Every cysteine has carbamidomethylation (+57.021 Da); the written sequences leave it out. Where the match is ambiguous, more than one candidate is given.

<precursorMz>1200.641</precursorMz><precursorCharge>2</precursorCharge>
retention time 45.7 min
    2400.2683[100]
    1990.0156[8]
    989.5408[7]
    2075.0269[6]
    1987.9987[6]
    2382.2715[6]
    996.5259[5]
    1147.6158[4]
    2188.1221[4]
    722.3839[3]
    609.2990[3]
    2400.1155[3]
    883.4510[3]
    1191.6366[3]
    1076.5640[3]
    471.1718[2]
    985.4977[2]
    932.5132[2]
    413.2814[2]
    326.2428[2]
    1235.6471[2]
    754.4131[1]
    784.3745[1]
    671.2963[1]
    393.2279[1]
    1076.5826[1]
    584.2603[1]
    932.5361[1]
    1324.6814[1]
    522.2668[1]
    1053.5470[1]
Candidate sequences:
* VLLSPDEEIGSIASGPILSEFAR: very strong, 99%
Mods: none
Calculated mass: 2399.2584 Da
Explained intensity: 92%
Backbone bonds with an ion: 15 of 22
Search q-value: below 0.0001
Source protein: Carboxypeptidase G2 (CCNA_01677, A0A0H3C8N3)
Organism: Caulobacter vibrioides
Residues the ladder does not order: V1-L2, P5-E7, S11-I12, P16-I17, F21-R23
Assigned peaks:
    2400.2683[100] <precursor>
    1990.0156[8] <b20-H2O>
    989.5408[7] <y9>
    2075.0269[6] <y20>
    1987.9987[6] <y19>
    2382.2715[6] <n/a>
    996.5259[5] <b9>
    1147.6158[4] <y11>
    2188.1221[4] <y21>
    722.3839[3] <y6>
    609.2990[3] <y5>
    2400.1155[3] <n/a>
    883.4510[3] <b8>
    1191.6366[3] <precursor-H2O++>
    1076.5640[3] <n/a>
    471.1718[2] <int. PDEE>
    985.4977[2] <y19-H2O++>
    932.5132[2] <y8>
    413.2814[2] <b4>
    326.2428[2] <b3>
    1235.6471[2] <b12-H2O>
    754.4131[1] <b7>
    784.3745[1] <n/a>
    671.2963[1] <n/a>
    393.2279[1] <y3>
    1076.5826[1] <y10>
    584.2603[1] <int. PDEEI>
    932.5361[1] <n/a>
    1324.6814[1] <b13>
    522.2668[1] <y4>
    1053.5470[1] <b10>

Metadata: Taxon: Caulobacter vibrioides NA1000. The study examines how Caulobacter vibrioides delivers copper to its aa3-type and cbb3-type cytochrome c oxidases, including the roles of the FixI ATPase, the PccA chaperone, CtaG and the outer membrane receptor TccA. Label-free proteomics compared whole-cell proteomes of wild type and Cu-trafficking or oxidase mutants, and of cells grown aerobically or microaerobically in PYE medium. The peptides result from digestion with trypsin. Recorded on timsTOF Pro.